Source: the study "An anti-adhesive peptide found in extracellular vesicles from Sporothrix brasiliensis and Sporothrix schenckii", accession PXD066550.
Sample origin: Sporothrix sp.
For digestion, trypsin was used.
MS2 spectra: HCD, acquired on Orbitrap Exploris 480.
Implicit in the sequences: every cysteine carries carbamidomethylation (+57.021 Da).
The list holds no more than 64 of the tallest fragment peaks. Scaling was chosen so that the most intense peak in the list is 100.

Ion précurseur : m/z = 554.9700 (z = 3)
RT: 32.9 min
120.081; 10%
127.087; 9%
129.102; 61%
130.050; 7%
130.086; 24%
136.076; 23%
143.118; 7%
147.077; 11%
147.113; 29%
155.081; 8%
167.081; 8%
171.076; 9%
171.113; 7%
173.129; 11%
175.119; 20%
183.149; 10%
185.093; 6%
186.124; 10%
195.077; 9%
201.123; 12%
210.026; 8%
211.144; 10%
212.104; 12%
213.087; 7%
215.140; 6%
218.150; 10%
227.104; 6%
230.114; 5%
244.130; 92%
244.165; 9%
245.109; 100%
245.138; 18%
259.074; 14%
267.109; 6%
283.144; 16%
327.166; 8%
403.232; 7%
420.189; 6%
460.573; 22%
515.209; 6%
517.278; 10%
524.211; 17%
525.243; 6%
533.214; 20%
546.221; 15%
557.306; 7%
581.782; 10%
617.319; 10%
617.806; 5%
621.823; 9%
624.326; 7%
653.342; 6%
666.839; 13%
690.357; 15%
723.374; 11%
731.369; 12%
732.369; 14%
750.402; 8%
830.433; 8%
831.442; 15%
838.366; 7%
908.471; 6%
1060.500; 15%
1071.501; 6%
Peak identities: y1 +K at 147.113, y2 +A at 218.150, y10(2+) at 557.306, y11(2+) +E at 621.823, y12(2+) +H at 690.357, y12(3+) at 460.573, y14(3+) +GI at 517.278, b2 +LG at 171.113, b12(2+) at 666.839, b13(2+) +L at 723.374, y1-H2O at 129.102, y1-NH3 at 130.086, y2-NH3 at 201.123, a2 at 143.118
Best match: LGIHEDTQNRPALAK - very high
Mods: none; Theoretical neutral mass: 1661.8849 Da; Intensity explained: 26%; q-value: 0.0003; Order not shown by the fragments: D6-A12